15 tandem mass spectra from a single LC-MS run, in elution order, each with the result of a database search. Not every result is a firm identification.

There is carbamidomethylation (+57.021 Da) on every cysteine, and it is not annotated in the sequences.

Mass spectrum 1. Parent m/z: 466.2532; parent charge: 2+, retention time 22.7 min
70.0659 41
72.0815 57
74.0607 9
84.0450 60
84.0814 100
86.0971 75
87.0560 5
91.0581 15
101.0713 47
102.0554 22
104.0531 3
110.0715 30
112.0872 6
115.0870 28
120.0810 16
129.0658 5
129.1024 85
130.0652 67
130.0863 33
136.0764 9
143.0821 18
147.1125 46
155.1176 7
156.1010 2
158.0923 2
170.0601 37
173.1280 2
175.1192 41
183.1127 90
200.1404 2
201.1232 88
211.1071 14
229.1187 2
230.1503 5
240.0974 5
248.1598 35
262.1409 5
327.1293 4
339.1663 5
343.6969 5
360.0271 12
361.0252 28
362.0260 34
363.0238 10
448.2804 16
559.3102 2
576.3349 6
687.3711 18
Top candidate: no confident match

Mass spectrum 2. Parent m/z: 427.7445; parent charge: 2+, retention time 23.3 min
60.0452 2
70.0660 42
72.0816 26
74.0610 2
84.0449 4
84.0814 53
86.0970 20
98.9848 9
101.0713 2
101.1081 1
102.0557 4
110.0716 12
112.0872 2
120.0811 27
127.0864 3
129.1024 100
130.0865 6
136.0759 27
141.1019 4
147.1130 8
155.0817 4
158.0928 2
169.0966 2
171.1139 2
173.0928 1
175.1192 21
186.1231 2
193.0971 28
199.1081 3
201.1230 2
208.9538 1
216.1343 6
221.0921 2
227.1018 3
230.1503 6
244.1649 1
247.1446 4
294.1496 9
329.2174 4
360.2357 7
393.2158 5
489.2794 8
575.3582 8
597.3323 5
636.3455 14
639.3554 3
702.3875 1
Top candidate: SKFVVM[Oxidation]K
Chance of being right: 60%
Could also be: none of these (confidence 40%)
Ions assigned: 129.10 y1-18; 84.08 Imm-K-17; 120.08 Imm-F; 72.08 Imm-V; 294.15 y2; 147.11 y1; 575.36 y5-64; 130.09 y1-17; 230.15 y2-64; 216.13 b2; 393.22 y3; 329.22 y3-64; 639.36 y5; 199.11 b2-17; 60.05 a1; 101.11 Imm-K

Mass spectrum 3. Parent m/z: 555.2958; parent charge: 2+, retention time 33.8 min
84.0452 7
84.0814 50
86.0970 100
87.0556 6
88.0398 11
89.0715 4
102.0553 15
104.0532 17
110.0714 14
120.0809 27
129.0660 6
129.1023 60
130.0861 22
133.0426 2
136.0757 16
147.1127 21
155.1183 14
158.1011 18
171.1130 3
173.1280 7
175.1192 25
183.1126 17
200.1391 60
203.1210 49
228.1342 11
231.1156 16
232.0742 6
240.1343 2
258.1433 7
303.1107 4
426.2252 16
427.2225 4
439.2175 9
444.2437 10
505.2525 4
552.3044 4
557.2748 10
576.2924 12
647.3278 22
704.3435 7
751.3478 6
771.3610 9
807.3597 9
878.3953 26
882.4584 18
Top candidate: NLSDKLYEK
Chance of being right: 65%
Could also be: none of these (confidence 35%)
Ions assigned: 86.10 Imm-L/I; 129.10 y1-18; 200.14 a2; 84.08 Imm-K-17; 130.09 y1-17; 147.11 y1; 882.46 y7; 136.08 Imm-Y; 102.06 Imm-E; 88.04 Imm-D; 228.13 b2; 444.24 LSDK internal; 439.22 y3; 84.05 Imm-E-18; 258.14 y2-18; 87.06 a1; 552.30 y4

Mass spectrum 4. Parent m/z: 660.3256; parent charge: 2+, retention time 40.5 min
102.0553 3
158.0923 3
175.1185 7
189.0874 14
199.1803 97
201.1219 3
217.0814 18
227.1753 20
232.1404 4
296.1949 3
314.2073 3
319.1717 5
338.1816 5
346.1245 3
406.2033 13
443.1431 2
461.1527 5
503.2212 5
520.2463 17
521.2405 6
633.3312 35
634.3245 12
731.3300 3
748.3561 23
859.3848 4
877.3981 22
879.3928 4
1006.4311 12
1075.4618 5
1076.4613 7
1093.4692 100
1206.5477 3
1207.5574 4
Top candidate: LLSETNSQANSR
Chance of being right: 65%
Could also be: none of these (confidence 35%)
Ions assigned: 1093.47 y10; 199.18 a2; 877.40 y8; 227.18 b2; 217.08 SE internal; 1006.43 y9; 175.12 y1; 1076.46 y10-17; 1075.46 y10-18; 859.38 y8-18; 1207.56 y11 M+1; 1206.55 y11; 158.09 y1-17; 314.21 b3; 296.19 b3-18; 201.12 LS internal; 102.06 Imm-E

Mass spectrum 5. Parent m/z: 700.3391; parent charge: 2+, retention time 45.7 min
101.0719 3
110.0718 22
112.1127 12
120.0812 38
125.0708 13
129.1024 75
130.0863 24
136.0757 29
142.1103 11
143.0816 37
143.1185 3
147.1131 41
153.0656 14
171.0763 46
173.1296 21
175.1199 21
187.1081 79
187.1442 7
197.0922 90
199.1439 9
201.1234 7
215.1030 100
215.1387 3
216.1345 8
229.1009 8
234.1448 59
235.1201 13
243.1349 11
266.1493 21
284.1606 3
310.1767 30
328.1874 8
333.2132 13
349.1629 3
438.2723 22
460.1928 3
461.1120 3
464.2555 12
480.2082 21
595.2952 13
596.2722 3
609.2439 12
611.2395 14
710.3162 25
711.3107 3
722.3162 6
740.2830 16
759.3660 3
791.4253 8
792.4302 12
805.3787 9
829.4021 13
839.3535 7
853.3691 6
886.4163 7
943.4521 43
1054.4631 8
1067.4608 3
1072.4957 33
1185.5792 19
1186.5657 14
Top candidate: VDLDCAKCYKK
Chance of being right: 45%
Could also be: none of these (confidence 55%)
Ions assigned: 215.10 b2; 197.09 b2-18; 187.11 a2; 129.10 y1-18; 147.11 y1; 1072.50 y8; 310.18 b3-18; 136.08 Imm-Y; 130.09 y1-17; 438.27 y3; 1185.58 y9; 328.19 b3

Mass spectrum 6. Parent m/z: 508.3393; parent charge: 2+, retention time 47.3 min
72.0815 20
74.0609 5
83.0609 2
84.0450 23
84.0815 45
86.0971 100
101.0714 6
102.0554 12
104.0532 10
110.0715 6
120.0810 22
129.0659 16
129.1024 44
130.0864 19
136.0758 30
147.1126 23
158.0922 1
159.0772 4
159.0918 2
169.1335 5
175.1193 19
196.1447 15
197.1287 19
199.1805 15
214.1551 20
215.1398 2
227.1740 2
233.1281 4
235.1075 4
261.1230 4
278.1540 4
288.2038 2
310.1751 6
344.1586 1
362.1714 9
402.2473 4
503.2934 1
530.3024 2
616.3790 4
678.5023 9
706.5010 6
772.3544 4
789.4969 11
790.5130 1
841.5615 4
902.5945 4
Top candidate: LLLRPIYK
Chance of being right: 45%
Could also be: none of these (confidence 55%)
Ions assigned: 86.10 Imm-L/I; 84.08 Imm-K-17; 129.10 y1-18; 136.08 Imm-Y; 147.11 y1; 130.09 y1-17; 199.18 a2; 789.50 y6; 678.50 a6; 706.50 b6; 310.18 y2; 902.59 y7; 227.17 b2; 288.20 b5-18^2; 503.29 y4-17

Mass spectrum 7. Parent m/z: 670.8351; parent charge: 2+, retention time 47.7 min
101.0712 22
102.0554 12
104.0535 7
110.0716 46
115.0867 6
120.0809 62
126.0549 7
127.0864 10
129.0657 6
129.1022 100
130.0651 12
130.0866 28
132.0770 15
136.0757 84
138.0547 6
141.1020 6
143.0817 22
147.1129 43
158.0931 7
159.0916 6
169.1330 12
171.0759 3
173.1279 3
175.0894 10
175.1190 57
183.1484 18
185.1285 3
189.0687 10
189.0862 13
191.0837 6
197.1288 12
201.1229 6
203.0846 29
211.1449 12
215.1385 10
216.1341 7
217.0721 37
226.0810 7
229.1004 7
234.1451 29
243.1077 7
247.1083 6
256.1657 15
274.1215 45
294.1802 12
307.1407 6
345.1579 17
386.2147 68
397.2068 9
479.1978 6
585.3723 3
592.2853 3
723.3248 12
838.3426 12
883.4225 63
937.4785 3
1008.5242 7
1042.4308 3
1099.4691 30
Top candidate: AMAALPVADDPNR
Chance of being right: 65%
Could also be: none of these (confidence 35%)
Ions assigned: 386.21 y3; 883.42 y8; 175.12 y1; 274.12 b3; 203.08 b2; 345.16 b4; 256.17 AAL internal; 175.09 a2; 158.09 y1-17; 104.05 Imm-M

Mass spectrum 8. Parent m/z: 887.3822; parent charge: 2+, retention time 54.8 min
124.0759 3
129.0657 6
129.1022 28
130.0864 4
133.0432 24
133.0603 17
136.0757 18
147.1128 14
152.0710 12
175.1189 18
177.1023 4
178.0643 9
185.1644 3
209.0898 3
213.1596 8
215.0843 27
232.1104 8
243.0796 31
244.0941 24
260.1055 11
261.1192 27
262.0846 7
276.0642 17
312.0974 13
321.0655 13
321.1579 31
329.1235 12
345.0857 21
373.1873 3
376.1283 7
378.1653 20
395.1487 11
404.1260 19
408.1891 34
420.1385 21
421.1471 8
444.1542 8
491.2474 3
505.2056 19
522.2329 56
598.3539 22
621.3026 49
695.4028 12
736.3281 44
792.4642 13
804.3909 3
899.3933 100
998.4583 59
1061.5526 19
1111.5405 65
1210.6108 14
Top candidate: not identified

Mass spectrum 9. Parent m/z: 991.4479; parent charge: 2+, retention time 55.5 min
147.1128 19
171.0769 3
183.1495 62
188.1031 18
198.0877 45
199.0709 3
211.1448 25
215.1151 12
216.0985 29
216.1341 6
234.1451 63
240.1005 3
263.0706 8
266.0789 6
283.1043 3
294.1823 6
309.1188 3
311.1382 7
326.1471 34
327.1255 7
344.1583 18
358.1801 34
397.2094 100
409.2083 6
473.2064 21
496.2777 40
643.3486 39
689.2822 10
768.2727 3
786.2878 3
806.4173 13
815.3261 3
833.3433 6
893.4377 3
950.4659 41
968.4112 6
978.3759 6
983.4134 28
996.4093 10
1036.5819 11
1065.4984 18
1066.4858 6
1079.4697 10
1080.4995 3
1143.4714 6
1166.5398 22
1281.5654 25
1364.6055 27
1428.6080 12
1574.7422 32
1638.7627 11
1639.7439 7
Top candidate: not identified

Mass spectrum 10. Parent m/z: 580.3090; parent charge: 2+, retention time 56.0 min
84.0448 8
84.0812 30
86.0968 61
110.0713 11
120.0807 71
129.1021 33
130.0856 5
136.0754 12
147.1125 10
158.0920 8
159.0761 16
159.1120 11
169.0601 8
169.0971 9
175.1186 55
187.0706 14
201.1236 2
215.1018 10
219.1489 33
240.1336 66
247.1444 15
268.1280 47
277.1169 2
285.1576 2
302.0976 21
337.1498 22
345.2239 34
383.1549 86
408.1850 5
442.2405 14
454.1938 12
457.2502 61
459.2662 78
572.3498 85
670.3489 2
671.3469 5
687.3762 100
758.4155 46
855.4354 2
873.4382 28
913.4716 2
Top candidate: no peptide assigned

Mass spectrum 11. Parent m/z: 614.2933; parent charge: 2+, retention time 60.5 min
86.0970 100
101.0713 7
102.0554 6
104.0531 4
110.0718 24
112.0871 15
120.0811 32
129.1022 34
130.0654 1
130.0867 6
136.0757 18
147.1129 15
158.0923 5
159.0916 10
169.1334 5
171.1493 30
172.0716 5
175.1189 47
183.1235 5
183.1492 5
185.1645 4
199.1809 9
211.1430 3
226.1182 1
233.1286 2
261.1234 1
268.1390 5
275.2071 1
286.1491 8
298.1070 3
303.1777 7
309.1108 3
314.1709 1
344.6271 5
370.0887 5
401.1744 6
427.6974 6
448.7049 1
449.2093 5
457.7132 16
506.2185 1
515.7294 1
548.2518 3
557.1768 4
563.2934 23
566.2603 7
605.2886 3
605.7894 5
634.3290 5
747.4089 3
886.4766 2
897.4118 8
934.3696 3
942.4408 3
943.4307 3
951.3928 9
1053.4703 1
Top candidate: no confident match

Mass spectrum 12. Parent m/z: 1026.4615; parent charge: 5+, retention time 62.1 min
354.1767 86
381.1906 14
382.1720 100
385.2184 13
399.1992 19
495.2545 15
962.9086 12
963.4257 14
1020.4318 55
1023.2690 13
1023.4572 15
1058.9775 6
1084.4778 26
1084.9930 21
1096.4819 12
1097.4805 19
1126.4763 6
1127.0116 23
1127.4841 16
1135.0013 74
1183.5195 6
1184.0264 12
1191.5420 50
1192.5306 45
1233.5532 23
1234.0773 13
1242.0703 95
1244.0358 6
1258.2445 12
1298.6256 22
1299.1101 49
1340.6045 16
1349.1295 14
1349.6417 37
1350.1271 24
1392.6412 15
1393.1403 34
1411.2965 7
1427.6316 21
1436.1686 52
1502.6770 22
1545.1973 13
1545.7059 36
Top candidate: no confident match

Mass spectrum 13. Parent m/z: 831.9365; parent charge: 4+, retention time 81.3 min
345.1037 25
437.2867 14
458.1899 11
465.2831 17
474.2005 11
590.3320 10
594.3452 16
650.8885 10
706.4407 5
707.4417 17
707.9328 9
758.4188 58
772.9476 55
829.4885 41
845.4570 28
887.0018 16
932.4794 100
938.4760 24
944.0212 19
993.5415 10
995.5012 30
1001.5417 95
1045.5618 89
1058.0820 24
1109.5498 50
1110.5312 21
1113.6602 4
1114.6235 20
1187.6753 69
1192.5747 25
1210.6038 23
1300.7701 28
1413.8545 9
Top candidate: unassigned

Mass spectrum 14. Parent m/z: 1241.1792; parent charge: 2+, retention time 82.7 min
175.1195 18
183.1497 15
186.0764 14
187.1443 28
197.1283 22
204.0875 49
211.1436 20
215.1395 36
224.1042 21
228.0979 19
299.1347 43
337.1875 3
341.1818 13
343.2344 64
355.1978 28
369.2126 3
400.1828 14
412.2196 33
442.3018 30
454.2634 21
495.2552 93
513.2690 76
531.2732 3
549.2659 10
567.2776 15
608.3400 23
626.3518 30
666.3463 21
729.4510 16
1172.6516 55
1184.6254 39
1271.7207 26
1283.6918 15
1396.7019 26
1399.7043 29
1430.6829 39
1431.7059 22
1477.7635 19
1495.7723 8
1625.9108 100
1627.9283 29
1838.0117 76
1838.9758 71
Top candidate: TIASGTIPDPGSLVGSGTTVLDVPVK
Chance of being right: 90%
Ions assigned: 1625.91 y17; 513.27 b6-18; 343.23 y3; 1172.65 y12; 215.14 b2; 412.22 b5-18; 442.30 y4; 626.35 b7-18; 355.20 b4-18; 187.14 a2; 1271.72 y13; 197.13 b2-18; 454.26 PGSLV internal; 211.14 IP internal; 183.15 IP-28 internal; 567.28 PDPGSL internal; 369.21 GTIP internal; 531.27 b6

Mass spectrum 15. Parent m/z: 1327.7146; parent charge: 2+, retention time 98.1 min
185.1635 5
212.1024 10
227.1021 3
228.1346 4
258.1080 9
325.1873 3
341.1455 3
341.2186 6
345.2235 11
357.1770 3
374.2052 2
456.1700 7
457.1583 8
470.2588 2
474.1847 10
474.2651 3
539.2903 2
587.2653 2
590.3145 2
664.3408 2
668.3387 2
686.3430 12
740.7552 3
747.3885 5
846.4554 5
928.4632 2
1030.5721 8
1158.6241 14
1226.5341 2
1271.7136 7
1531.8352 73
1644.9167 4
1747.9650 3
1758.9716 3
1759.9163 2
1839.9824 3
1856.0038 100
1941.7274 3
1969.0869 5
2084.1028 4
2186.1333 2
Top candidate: unassigned

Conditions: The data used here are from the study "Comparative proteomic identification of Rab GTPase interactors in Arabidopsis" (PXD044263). Organism of origin: Arabidopsis thaliana. The study sought candidate interactors of post-Golgi Rab GTPases in Arabidopsis roots. GFP-tagged RAB-A5c, RAB-A2a and RAB-G3f were pulled down with anti-GFP beads from crosslinked microsomes, with untagged wild-type Col-0 plants as control, about three replicates per line. Interactor lists were ranked by comparing the proteomes. Sample details: strain: Col-0; material: roots; treatment: naphthyl acetic acid; dose: 5 µM; time: 3 days after treatment (17 days growth); medium: 0.3x Murashige and Skoog, 1% sucrose, liquid; extract: anti-GFP co-immunoprecipitation of crosslinked microsomes. Digestion enzyme: trypsin. MS used: Q Exactive.